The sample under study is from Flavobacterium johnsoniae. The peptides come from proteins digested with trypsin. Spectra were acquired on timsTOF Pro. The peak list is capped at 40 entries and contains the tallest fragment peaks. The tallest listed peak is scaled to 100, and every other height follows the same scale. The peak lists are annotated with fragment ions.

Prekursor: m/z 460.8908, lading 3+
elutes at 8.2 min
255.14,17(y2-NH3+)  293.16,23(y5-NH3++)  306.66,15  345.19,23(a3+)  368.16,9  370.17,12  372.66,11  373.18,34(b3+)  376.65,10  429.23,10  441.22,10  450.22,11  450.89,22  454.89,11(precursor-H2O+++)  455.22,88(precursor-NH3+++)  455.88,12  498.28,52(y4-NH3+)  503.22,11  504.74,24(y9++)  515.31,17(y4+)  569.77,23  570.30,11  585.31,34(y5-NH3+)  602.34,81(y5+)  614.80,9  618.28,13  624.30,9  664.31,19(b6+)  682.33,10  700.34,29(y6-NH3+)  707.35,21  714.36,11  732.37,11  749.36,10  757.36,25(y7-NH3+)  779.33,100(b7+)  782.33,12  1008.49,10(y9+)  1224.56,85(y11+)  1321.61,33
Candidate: RSESFGDSSRPR
Probability correct: 0.90
Next best: none
Molecular formula: C55H89N21O21; Mass error: -2.6 ppm; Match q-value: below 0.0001; Source protein: RNA helicase (SAMN05444388_105149, A0A1M7BQJ1); Residues: 618-629; Observed mass: 1379.651 Da; Stretches of unproven order: S2-E3, S4-G6, S9-R12